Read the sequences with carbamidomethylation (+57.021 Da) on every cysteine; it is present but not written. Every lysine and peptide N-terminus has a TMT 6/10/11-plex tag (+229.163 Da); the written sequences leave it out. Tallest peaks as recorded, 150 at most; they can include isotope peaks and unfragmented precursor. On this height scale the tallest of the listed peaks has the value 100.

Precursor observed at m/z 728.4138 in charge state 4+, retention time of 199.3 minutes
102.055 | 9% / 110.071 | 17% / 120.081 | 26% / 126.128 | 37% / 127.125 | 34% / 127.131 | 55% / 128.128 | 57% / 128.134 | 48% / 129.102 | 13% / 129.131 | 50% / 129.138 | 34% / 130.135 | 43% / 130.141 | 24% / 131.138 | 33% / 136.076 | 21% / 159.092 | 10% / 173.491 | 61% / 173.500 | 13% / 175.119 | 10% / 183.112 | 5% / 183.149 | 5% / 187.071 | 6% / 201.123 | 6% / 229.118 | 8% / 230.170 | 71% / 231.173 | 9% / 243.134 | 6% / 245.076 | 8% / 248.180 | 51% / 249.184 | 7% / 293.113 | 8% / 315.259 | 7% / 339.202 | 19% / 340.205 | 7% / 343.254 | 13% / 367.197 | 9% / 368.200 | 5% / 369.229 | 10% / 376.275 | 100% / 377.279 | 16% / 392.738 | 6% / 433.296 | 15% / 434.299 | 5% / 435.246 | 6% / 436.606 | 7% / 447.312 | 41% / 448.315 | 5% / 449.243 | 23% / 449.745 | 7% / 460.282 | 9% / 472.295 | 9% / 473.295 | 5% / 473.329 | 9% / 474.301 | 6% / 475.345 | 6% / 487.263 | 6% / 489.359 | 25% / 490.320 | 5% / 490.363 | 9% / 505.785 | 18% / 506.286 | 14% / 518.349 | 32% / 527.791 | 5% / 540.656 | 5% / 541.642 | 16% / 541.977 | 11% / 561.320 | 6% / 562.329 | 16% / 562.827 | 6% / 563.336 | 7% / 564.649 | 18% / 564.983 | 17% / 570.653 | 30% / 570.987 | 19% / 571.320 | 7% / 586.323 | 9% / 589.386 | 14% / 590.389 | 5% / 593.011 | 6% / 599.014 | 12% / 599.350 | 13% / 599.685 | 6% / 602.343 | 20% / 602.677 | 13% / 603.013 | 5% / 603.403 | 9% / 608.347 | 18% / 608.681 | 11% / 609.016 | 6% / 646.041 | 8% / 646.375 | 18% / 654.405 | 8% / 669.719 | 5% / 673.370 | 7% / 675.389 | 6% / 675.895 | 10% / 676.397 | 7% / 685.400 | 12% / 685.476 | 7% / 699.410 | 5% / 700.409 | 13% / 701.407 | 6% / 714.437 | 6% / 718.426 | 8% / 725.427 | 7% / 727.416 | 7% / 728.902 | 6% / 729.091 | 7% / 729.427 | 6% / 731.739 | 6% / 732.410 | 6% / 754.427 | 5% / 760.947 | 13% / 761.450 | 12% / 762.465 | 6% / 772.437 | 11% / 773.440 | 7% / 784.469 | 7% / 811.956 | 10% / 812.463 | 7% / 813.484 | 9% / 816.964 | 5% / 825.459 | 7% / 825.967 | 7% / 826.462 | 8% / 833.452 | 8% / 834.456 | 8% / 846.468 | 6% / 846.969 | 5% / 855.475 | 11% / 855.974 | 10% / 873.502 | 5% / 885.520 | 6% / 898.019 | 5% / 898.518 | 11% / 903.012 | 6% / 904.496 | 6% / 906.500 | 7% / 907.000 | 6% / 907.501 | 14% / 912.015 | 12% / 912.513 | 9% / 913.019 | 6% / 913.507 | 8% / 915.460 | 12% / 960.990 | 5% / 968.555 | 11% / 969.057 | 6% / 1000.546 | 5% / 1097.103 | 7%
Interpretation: VLEELHKAEDSLLAADEAAAK
Est. probability: 98%
Modifications: only the fixed ones | Precursor mass error: -2.0 ppm | Intensity explained: 52% | Cleavages seen: 15 of 20 | Taxon: Sus scrofa | Neutral mass: 2909.626 Da | Order not fixed by the main ion series: V1-E4, H6-K7, E9-D10
Peak labels: immonium E 102.055; immonium H 110.071; reporter ion 126.128; reporter ion 127.125; reporter ion 127.131; reporter ion 128.128; reporter ion 128.134; reporter ion 129.131; reporter ion 129.138; reporter ion 130.135; reporter ion 130.141; reporter ion 131.138; whole tag 230.170; whole tag M+1 231.173; y1 376.275; y1 M+1 377.279; b7 3+ 436.606; y2 447.312; y2 M+1 448.315; b8 3+ 460.282; y3 518.349; b10 3+ 541.642; b10 3+ M+1 541.977; b11 3+ 570.653; b11 3+ M+1 570.987; b11 3+ M+2 571.320; y4 589.386; y4 M+1 590.389; b12 3+ 608.347; b12 3+ M+1 608.681; b12 3+ M+2 609.016; b13 3+ 646.041; b7 2+ 654.405; b14 3+ 669.719; internal-KAED 673.370; b4 700.409; b4 M+1 701.407; y5 718.426; b16 3+ 731.739; b10 2+ 811.956; b10 2+ M+1 812.463; b5 813.484; y6 833.452; y6 M+1 834.456; b11-H2O 2+ 846.468; b11-H2O 2+ M+1 846.969; b11 2+ 855.475; b11 2+ M+1 855.974; b12-H2O 2+ 903.012; y7 904.496; b12 2+ 912.015; b12 2+ M+1 912.513; b12 2+ M+2 913.019; b13 2+ 968.555; b13 2+ M+1 969.057; b16 2+ 1097.103

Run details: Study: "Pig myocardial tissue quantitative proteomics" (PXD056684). Source organism: Sus scrofa domesticus. The study asks how low cumulative doses of doxorubicin affect the myocardium of pigs with pre-existing left ventricular pressure overload from aortic banding. Sixteen pigs were split into control, doxorubicin, banding and banding plus doxorubicin groups, and the heart tissue was analysed by TMT10plex quantitative proteomics, with groups mixed within each multiplex run. Experimental condition: strain: Large White; material: myocardial tissue. The protein sample was treated with trypsin for digestion. Spectra from Orbitrap Fusion, fragmentation method HCD.